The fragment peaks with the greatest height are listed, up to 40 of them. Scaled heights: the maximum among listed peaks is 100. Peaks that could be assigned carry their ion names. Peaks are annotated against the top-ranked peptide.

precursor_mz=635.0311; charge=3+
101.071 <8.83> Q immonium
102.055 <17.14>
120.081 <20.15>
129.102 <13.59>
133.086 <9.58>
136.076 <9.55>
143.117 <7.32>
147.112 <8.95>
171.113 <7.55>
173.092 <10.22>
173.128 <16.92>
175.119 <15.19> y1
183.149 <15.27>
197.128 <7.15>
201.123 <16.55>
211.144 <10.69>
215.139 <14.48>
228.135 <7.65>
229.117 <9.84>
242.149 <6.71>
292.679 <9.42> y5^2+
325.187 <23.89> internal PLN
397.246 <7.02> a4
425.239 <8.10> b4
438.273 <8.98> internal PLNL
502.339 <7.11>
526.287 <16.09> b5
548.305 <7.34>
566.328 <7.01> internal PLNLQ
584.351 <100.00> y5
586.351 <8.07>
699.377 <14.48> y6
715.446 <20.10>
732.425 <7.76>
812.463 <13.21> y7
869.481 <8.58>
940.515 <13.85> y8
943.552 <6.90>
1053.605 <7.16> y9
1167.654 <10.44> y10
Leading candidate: [Gln->pyro-Glu]-QSLLTPLNLQIDPAIQR (confident, 99%)
Mods: cyclisation to pyroglutamate on the N-terminus | Explained intensity: 49% | Backbone bonds with an ion: 9 of 16

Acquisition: This one is from Homo sapiens. Sample details: material: breast tumour tissue (FFPE) spiked with super-SILAC mix. Fragmented using HCD.